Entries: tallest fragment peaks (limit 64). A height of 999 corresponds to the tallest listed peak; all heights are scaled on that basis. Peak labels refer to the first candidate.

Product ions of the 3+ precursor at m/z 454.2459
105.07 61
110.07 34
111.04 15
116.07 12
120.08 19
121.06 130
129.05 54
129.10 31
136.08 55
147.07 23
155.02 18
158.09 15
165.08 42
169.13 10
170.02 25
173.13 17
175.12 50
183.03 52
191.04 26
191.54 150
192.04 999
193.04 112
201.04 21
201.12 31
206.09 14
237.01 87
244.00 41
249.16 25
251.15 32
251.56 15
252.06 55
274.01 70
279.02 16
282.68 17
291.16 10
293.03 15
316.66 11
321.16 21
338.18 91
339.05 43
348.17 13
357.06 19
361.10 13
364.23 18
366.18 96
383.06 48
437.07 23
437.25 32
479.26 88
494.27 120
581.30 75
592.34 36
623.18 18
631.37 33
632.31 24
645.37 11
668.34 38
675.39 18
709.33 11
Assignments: y1 175.12, y2 338.18, y3 437.25, y4 494.27, y5 581.30, y5²⁺ 291.16, y6 668.34, b3 366.18, b4 479.26, b5 592.34, y1-NH3 158.09, y2-NH3 321.16, b3-H2O 348.17, b6-H2O 675.39, a2 201.12, internal IHL 364.23, immonium H 110.07, immonium Y 136.08
Peptide call: DIHLLTSSGVYR (prob. 99%)
Formula: C60H97N17O19; Calculated mass: 1359.7147 Da; Mass error: +0.9 ppm; Backbone bonds with an ion: 9 of 11; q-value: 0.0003; Residues the ladder does not order: D1-H3

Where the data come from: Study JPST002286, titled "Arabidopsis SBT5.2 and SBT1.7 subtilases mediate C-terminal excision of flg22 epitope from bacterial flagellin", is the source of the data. Proteins were digested with trypsin. MS2 spectra: HCD, acquired on Q Exactive.